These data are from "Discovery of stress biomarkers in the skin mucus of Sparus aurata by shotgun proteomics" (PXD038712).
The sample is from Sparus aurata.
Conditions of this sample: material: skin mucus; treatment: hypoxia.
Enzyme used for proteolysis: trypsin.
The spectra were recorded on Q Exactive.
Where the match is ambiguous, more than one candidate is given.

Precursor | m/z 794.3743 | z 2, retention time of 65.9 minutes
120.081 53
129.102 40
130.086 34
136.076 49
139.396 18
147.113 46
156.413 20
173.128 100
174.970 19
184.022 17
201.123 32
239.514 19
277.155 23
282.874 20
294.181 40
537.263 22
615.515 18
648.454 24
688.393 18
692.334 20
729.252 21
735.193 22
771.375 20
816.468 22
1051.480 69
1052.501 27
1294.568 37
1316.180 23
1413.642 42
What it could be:
1. SIYGDRFPDENFK | high, 99%
Elemental formula: C72H102N18O23
Calculated mass: 1586.7365 Da
Error: -1.6 ppm
Explained intensity: 62%
Bonds covered: 5 of 12
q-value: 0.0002
Neutral mass: 1586.734 Da
Fragment matches:
* 173.128 = a2+
* 1051.480 = b9+
* 120.081 = immonium F
* 136.076 = immonium Y
* 147.113 = y1+
* 294.181 = y2+
* 129.102 = y1-H2O+
* 1294.568 = b11+
* 130.086 = y1-NH3+
* 201.123 = b2+
* 277.155 = y2-NH3+
* 537.263 = y4+
* 692.334 = b6+